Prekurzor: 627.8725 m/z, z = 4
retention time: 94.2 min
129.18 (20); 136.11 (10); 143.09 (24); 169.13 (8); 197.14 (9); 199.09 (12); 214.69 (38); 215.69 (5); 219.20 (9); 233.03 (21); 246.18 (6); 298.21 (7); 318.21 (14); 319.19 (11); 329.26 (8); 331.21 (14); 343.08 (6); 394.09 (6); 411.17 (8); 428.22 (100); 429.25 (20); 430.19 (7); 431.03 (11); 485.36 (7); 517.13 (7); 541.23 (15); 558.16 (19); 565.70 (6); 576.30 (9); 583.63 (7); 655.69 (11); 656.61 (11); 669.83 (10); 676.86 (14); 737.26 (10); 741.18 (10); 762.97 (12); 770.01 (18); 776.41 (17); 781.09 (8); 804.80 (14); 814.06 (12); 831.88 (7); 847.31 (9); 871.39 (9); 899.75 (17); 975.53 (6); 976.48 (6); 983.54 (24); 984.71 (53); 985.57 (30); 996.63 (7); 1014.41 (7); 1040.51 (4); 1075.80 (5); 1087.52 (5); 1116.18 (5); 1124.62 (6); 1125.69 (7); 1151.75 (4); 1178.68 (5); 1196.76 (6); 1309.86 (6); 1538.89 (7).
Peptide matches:
1. GLFIIDGKGILRQITINDLPVGR | 99%
Calculated monoisotopic mass: 2507.4588 Da
Explained intensity: 44%
Bond coverage: 8 of 22
Labelled peaks: 331.21 y3, 428.22 y4, 214.69 y4++, 541.23 y5, 983.54 y18++, 318.21 b3, 431.03 b4, 1014.41 b10, 762.97 b14++, 411.17 y4-NH3, 996.63 b10-H2O, 975.53 b18-H2O++, 143.09 a2, 804.80 y14++ or b15-H2O++, 984.71 b18++ or y9, 429.25 y4 M+1

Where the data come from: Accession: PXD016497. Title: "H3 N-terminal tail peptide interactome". The material is from Xenopus laevis. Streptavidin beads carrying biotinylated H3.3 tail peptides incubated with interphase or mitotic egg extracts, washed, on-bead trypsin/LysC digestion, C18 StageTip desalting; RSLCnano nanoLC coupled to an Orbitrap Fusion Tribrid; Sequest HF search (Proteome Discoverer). The sample: material: egg extract; extract: biotinylated H3.3 N-terminal tail peptide pull-down, streptavidin beads. The peptides result from digestion with trypsin. Peptide fragmentation: HCD. Fragments were measured at unit resolution, so match them within 0.5 m/z.